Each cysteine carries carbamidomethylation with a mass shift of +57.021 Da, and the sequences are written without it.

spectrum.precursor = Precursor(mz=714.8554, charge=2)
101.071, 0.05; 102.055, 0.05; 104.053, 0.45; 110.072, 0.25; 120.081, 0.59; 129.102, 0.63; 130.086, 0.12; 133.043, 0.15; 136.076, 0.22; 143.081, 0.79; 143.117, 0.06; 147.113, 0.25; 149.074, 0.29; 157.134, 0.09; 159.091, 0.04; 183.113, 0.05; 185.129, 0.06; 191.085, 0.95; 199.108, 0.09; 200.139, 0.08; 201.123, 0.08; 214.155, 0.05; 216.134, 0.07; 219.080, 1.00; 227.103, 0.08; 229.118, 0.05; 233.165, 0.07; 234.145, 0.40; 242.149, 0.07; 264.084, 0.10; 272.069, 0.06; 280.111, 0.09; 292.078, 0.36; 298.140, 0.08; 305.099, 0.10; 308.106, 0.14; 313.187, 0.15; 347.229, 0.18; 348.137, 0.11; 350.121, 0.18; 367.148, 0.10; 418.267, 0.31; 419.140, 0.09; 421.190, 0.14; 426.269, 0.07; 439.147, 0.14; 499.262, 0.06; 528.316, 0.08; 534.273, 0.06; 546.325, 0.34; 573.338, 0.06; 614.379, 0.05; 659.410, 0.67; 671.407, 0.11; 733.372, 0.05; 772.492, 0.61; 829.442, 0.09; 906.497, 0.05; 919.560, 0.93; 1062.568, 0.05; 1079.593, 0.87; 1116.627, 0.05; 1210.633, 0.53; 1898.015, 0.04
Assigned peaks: 147.113 y_1 +K, 234.145 y_2 +S, 347.229 y_3 +L, 418.267 y_4 +A, 546.325 y_5 +Q, 659.410 y_6 +L, 772.492 y_7 +L, 919.560 y_8 +F, 1079.593 y_9 +C, 1210.633 y_10 +M, 219.080 b_2 +SM, 350.121 b_3 +M, 129.102 y_1-18, 130.086 y_1-17, 216.134 y_2-18, 528.316 y_5-18, 1062.568 y_9-17, 191.085 a_2, 157.134 internal AL-28, 183.113 internal LS-18, 185.129 internal AL, 201.123 internal LS, 214.155 internal LQ-28, 242.149 internal LQ, 264.084 internal MC-28, 280.111 internal CF-28, 292.078 internal MC, 308.106 internal CF, 313.187 internal LQA, 421.190 internal CFL, 426.269 internal LLQA, 439.147 internal MCF, 534.273 internal CFLL, 101.071 imm. Q, 104.053 imm. M, 120.081 imm. F, 133.043 imm. C(cam)
Likeliest peptide: SMMCFLLQALSK
Conf.: very high
Alternatives: none in contention
Modifications: only the fixed ones | Theoretical neutral mass: 1427.6975 Da | Precursor error: -0.9 ppm | Matched intensity: 78% | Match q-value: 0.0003 | Observed mass: 1427.696 Da | Order taken from the database: S1-M2

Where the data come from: Sample organism: Nematostella vectensis. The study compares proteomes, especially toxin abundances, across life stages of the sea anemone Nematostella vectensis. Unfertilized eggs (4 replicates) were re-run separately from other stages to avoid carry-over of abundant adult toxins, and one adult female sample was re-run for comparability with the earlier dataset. enzyme=trypsin. Which instrument? Q Exactive. Fragments with a clear isotope pattern were recalculated as singly charged ions.